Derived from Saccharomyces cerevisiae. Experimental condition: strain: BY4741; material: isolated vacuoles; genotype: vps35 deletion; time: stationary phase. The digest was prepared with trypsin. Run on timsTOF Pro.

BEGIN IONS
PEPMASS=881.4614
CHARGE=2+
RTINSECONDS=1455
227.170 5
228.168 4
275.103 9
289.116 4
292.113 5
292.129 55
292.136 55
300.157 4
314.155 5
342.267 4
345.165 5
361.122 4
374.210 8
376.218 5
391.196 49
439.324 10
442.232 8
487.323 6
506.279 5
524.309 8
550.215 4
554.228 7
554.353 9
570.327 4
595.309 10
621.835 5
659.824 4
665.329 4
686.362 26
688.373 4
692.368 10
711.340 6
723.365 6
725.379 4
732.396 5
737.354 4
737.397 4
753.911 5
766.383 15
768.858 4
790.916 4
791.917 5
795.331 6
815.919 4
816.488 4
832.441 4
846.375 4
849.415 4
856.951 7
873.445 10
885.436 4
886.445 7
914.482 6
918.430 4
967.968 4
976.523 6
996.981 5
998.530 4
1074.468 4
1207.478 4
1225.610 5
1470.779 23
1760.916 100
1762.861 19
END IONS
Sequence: YQVPLYLMTEYTLK
Confidence: fairly confident
Mods: none
Monoisotopic mass: 1760.9059 Da
Mass error: +1.3 ppm
Cleavages seen: 5 of 13
From protein: Epsin-5 (ENT5, Q03769)
Location: 61-74
Protein's organism: Saccharomyces cerevisiae
Ion assignments: 275.103 b2-NH3, 292.129 b2, 391.196 b3, 524.309 y4, 686.362 y11^2+, 790.916 y13-H2O^2+, 885.436 y7, 998.530 y8, 1470.779 y12